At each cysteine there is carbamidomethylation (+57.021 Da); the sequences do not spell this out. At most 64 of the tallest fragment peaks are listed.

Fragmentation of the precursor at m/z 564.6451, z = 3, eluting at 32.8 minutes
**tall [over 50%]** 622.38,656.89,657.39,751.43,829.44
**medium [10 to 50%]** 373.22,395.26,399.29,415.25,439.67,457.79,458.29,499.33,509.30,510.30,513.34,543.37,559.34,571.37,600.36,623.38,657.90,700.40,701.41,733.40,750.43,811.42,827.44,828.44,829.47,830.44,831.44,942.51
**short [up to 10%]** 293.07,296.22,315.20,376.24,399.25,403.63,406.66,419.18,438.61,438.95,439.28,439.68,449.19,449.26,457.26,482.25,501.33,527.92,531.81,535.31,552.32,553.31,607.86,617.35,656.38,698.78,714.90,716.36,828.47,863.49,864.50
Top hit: SKEILEELQLNTKF
Posterior probability: 99%
Modifications: none
Elemental formula: C76H126N18O25
Monoisotopic mass: 1690.9142 Da
Share of listed intensity explained: 41%
Cleavages seen: 8 of 13
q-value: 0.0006
Organism: Homo sapiens
Precursor neutral mass: 1690.913 Da
Stretches of unproven order: S1-I4, T12-F14
Fragment annotation:
y3 +TKF: 395.26
y4 +N: 509.30
y5 +L: 622.38
y6 +Q: 750.43
y7 +L: 863.49
b4: 458.29
b5 +L: 571.37
b6 +E: 700.40
b7 +E: 829.44
b7^2: 415.25
b8 +L: 942.51
b7-18: 811.42
a5: 543.37
y4+i: 510.30
y5+i: 623.38

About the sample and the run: The origin of the sample is Homo sapiens. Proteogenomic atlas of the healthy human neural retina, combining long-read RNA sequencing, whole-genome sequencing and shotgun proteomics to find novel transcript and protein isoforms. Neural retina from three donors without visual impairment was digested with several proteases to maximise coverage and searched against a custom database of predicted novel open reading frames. Sample conditions: material: neural retina; clinical group: healthy (no visual impairment). The digestion used chymotrypsin. For these measurements the instrument was timsTOF Pro 2. Low-resolution MS/MS; allow 0.5 m/z on fragment masses.